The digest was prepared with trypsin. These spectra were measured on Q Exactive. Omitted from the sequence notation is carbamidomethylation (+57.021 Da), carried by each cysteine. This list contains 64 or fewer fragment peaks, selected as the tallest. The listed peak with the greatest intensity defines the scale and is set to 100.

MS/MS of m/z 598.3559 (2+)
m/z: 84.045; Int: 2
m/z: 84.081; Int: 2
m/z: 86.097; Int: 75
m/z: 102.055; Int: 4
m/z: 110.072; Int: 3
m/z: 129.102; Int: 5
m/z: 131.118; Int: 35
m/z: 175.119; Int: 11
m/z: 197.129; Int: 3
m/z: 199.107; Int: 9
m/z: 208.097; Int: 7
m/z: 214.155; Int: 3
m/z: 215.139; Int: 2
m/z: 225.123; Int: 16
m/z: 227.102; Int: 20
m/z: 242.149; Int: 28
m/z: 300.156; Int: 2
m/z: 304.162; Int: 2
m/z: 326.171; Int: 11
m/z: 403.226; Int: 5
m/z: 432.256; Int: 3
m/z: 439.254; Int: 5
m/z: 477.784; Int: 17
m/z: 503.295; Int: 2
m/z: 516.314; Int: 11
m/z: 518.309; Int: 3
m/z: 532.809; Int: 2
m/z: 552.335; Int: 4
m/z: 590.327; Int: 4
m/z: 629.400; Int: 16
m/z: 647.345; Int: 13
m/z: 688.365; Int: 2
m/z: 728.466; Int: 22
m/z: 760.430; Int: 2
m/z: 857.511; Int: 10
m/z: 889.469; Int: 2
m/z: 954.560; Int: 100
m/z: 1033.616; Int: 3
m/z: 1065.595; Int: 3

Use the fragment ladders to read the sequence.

The neutral mass of the precursor (m/z 598.3559, 2+) is 1194.697 Da.

y series | from C-terminus | start H2O + H+ (19.018):
y1 175.119: +156.101 = R
y2 304.162: +129.043 = E
y3 403.226: +99.064 = V
y4 516.314: +113.088 = L/I
y5 629.400: +113.086 = L/I
y6 728.466: +99.066 = V
y7 857.511: +129.045 = E
y8 954.560: +97.049 = P
Whole peptide (MH+) minus the last y ion: 241.14 = a gap (could be L/I + Q, in either order)

Combined: [gap 241.14]PEVLLVER. These steps give only the mass of each gap. I and L are not distinguished.

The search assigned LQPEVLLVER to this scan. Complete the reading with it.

241.14 Da is LQ, whose residues add up to 241.143.
Calculated mass 1194.697 Da; observed 1194.697 Da.

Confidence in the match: 99%
Interpreted peaks: E-H2O immonium at 84.045; L/I immonium at 86.097; E immonium at 102.055; y1 at 175.119; internal PE-CO at 199.107; a2 at 214.155; b2-NH3 at 225.123; internal PE at 227.102; b2 at 242.149; y2 at 304.162; internal PEV at 326.171; y3 at 403.226; internal PEVL at 439.254; y8++ at 477.784; y4 at 516.314; y9-H2O++ at 532.809; internal PEVLL at 552.335; y5 at 629.400; y6 at 728.466; y7 at 857.511; y8 at 954.560; y9-NH3 at 1065.595